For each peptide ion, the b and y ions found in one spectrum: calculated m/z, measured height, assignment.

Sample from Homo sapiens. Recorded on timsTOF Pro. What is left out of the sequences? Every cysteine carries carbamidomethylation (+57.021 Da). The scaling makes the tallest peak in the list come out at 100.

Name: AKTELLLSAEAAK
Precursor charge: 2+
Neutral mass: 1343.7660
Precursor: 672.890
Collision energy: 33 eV
* 218.150 , 92 = y2
* 301.187 , 51 = b3
* 418.230 , 11 = y4
* 430.230 , 46 = b4
* 489.267 , 83 = y5
* 543.314 , 66 = b5
* 576.299 , 62 = y6
* 656.398 , 11 = b6
* 689.383 , 100 = y7
* 769.482 , 14 = b7
* 802.467 , 47 = y8
* 856.514 , 37 = b8
* 915.551 , 10 = y9
* 1044.594 , 40 = y10
* 1056.594 , 50 = b10
* 1127.631 , 36 = b11
* 1145.641 , 73 = y11
END

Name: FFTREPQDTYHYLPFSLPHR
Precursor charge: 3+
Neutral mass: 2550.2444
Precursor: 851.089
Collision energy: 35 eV
* 409.231 , 55 = y3
* 561.764 , 75 = b9^2
* 633.841 , 100 = y10^2
* 681.336 , 62 = b5
* 711.826 , 77 = b11^2
* 756.415 , 52 = y6
* 765.896 , 93 = y12^2
* 793.357 , 52 = b12^2
* 849.899 , 97 = b13^2
* 853.468 , 60 = y7
* 966.552 , 12 = y8
* 1021.474 , 63 = b8
* 1122.521 , 15 = b9
* 1129.615 , 12 = y9
* 1285.585 , 27 = b10
END

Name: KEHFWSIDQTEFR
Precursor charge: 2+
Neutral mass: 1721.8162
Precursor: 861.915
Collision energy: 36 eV
* 322.187 , 100 = y2
* 542.272 , 13 = b4
* 815.383 , 89 = b6
* 928.468 , 48 = b7
* 995.479 , 37 = y8
* 1181.559 , 35 = y9
* 1272.601 , 27 = b10
* 1328.627 , 25 = y10
END

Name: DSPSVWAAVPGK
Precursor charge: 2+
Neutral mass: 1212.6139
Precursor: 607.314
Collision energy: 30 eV
* 301.187 , 100 = y3
* 400.255 , 56 = y4
* 471.293 , 11 = y5
* 486.219 , 29 = b5
* 542.330 , 39 = y6
* 672.299 , 31 = b6
* 728.409 , 34 = y7
* 743.336 , 24 = b7
* 814.373 , 13 = b8
* 827.477 , 24 = y8
* 913.441 , 18 = b9
* 914.509 , 24 = y9
* 1011.562 , 22 = y10
END

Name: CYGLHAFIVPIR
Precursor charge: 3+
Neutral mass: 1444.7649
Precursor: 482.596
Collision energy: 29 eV
* 316.136 , 100 = b5^2
* 324.101 , 38 = b2
* 381.123 , 74 = b3
* 385.256 , 87 = y3
* 476.790 , 50 = y8^2
* 484.324 , 49 = y4
* 494.207 , 70 = b4
* 597.408 , 52 = y5
* 631.266 , 52 = b5
* 702.303 , 46 = b6
* 744.477 , 99 = y6
* 815.514 , 60 = y7
* 849.371 , 40 = b7
* 952.573 , 76 = y8
* 962.455 , 70 = b8
END

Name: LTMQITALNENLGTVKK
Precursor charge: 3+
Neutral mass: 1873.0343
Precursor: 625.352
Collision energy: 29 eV
* 275.208 , 9 = y2
* 374.276 , 48 = y3
* 474.238 , 23 = b4
* 501.783 , 57 = y9^2
* 532.345 , 48 = y5
* 558.325 , 58 = y10^2
* 593.843 , 91 = y11^2
* 644.367 , 100 = y12^2
* 645.429 , 11 = y6
* 700.909 , 60 = y13^2
* 759.472 , 51 = y7
* 764.938 , 9 = y14^2
* 830.459 , 33 = y15^2
* 880.982 , 65 = y16^2
* 888.515 , 50 = y8
* 1002.558 , 45 = y9
* 1115.642 , 25 = y10
* 1186.679 , 19 = y11
* 1287.727 , 46 = y12
* 1400.811 , 46 = y13
END

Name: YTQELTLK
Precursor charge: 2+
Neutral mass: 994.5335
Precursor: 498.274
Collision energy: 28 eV
* 361.245 , 100 = y3
* 474.329 , 31 = y4
* 603.371 , 60 = y5
* 731.430 , 75 = y6
* 832.477 , 71 = y7
END

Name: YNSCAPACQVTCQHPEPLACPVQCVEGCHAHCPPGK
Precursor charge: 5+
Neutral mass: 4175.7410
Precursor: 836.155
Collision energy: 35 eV
* 278.114 , 19 = b2
* 301.187 , 100 = y3
* 348.168 , 73 = y6^2
* 398.240 , 53 = y4
* 452.216 , 43 = y8^2
* 525.176 , 24 = b4
* 558.270 , 37 = y5
* 560.742 , 42 = y10^2
* 596.213 , 95 = b5
* 625.264 , 34 = y11^2
* 674.798 , 56 = y12^2
* 695.329 , 26 = y6
* 754.813 , 100 = y13^2
* 764.303 , 60 = b7
* 766.366 , 36 = y7
* 818.843 , 43 = y14^2
* 868.377 , 71 = y15^2
* 916.903 , 37 = y16^2
* 924.334 , 17 = b8
* 952.380 , 96 = b16^2
* 1052.392 , 11 = b9
* 1057.448 , 21 = b18^2
* 1088.979 , 31 = y19^2
* 1092.967 , 9 = b19^2
* 1120.478 , 20 = y10
* 1172.982 , 9 = b20^2
* 1221.508 , 28 = b21^2
* 1249.520 , 12 = y11
* 1250.553 , 32 = y22^2
* 1271.042 , 12 = b22^2
END

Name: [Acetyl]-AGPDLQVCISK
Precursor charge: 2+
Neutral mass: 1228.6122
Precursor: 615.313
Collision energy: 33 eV
* 234.145 , 100 = y2
* 268.129 , 73 = b3
* 347.229 , 62 = y3
* 883.398 , 44 = b8
* 962.498 , 21 = y8
* 996.482 , 60 = b9
* 1059.550 , 90 = y9
* 1083.514 , 40 = b10
* 1116.572 , 17 = y10
END

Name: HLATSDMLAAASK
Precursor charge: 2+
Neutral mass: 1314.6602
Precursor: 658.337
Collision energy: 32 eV
* 251.150 , 66 = b2
* 305.182 , 27 = y3
* 376.219 , 100 = y4
* 510.267 , 45 = b5
* 560.340 , 75 = y6
* 756.334 , 32 = b7
* 869.419 , 61 = b8
* 893.440 , 12 = y9
* 994.487 , 26 = y10
* 1065.525 , 58 = y11
* 1082.530 , 52 = b11
* 1178.609 , 40 = y12
END

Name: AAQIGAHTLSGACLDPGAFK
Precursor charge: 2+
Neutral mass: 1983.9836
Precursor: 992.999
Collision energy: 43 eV
* 384.224 , 15 = b4
* 441.246 , 100 = b5
* 512.283 , 42 = b6
* 519.293 , 95 = y5
* 634.320 , 78 = y6
* 750.389 , 35 = b8
* 863.473 , 75 = b9
* 1078.564 , 15 = b12
* 1122.525 , 72 = y11
* 1235.609 , 52 = y12
* 1351.679 , 75 = b14
* 1466.706 , 15 = b15
* 1473.715 , 67 = y14
END

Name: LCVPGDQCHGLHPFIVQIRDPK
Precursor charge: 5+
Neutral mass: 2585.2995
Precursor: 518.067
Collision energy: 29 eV
* 359.193 , 100 = y3
* 628.378 , 73 = y5
* 756.436 , 46 = y6
* 760.441 , 38 = y13^2
* 855.505 , 67 = y7
* 1115.657 , 63 = y9
END

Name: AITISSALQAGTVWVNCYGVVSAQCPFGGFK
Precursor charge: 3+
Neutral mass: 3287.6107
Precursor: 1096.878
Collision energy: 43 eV
* 486.292 , 91 = b5
* 644.361 , 81 = b7
* 652.345 , 79 = y6
* 812.376 , 89 = y7
* 885.504 , 63 = b9
* 895.903 , 49 = y16^2
* 940.435 , 67 = y8
* 956.541 , 96 = b10
* 1011.472 , 100 = y9
* 1098.504 , 89 = y10
* 1197.572 , 19 = y11
* 1353.662 , 56 = y13
END